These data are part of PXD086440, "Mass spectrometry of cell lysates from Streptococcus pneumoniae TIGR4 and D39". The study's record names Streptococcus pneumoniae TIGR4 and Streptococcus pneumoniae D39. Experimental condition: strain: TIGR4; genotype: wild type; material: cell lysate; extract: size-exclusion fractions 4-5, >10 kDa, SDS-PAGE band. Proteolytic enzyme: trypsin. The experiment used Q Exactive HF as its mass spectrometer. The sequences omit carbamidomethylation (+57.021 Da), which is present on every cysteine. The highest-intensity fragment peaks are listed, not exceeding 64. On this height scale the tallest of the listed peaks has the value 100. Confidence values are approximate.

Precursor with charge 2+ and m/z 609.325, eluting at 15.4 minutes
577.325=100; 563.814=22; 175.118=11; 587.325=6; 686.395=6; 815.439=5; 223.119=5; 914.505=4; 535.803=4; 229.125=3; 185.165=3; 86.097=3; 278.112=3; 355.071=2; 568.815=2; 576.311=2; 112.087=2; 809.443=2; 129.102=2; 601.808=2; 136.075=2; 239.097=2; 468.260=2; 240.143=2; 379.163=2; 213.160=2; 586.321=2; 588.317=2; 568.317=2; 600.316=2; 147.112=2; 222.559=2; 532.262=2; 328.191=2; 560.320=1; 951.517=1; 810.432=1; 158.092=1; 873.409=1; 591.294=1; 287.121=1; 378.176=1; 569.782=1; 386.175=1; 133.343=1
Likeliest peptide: M[Oxidation]RVEVGGQVAR (confidence 99%)
Modifications: oxidation on M1 | Calculated monoisotopic mass: 1216.6346 Da | Matched intensity: 65% | Cleavages seen: 7 of 10 | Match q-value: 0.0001 | Observed mass: 1216.635 Da
Matched peaks: 112.087 -> Imm-R-NH3 | 158.092 -> y1-NH3 | 175.118 -> y1 | 229.125 -> y2-NH3 | 287.121 -> b2-NH3 | 532.262 -> b4 | 535.803 -> y10(2+) | 577.325 -> precursor-CH4SO(2+) | 587.325 -> y6 | 600.316 -> precursor-H2O(2+) | 686.395 -> y7 | 815.439 -> y8 | 873.409 -> b8 | 914.505 -> y9